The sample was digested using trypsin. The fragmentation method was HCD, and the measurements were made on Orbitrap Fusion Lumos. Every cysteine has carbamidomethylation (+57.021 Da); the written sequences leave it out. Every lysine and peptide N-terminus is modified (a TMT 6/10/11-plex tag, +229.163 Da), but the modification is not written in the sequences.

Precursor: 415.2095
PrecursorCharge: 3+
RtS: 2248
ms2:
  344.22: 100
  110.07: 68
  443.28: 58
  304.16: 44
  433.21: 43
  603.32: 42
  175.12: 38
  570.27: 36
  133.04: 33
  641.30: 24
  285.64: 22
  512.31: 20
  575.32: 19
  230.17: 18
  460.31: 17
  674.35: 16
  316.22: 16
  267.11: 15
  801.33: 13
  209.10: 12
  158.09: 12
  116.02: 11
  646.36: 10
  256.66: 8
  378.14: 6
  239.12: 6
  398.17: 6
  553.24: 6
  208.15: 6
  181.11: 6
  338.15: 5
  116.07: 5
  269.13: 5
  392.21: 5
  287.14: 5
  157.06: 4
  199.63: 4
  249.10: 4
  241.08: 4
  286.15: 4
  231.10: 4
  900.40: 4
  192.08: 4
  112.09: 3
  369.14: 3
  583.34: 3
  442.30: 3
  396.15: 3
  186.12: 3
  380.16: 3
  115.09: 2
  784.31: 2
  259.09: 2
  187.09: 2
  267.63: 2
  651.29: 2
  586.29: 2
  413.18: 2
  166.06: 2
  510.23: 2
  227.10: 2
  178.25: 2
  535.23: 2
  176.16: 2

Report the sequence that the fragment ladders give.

Charge 3+ and m/z 415.2095 put the neutral mass of the precursor at 1242.607 Da.

y series read C-terminus first; origin at water plus a proton (19.018):
y1 175.12: +156.10 = R
y2 304.16: +129.04 = E
y3 433.21: +129.05 = E
y4 570.27: +137.06 = H
y5 641.30: +71.03 = A
y6 801.33: +160.03 = C(+57.02)
y7 900.40: +99.07 = V
From the last y ion to the whole peptide (MH+): 343.21 = N with the terminal +229.16

b ladder as read from the N-terminus, with a proton (1.007) as the base:
b1 344.22: +343.21 = N with the terminal +229.16
b2 443.28: +99.06 = V
b3 603.32: +160.04 = C(+57.02)
b4 674.35: +71.03 = A

Peptide: NVCAHEER | calculated mass: 1242.598 Da.

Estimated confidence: very high
Fragment annotation:
110.07	imm(H)
112.09	imm(R-17)
133.04	imm(C(cam))
158.09	y1-17
175.12	y1
181.11	internal-AH-28
209.10	internal-AH
230.17	tag ion
231.10	internal-EE-28
239.12	internal-HE-28
241.08	internal-EE-18
249.10	internal-HE-18
259.09	internal-EE
267.11	internal-HE
285.64	y4^2
286.15	y2-18
287.14	y2-17
304.16	y2
316.22	a1
338.15	internal-AHE
344.22	b1
369.14	internal-CAH
378.14	internal-HEE-18
396.15	internal-HEE
433.21	y3
443.28	b2
553.24	y4-17
570.27	y4
575.32	a3
586.29	b3-17
603.32	b3
641.30	y5
646.36	a4
674.35	b4
784.31	y6-17
801.33	y6
900.40	y7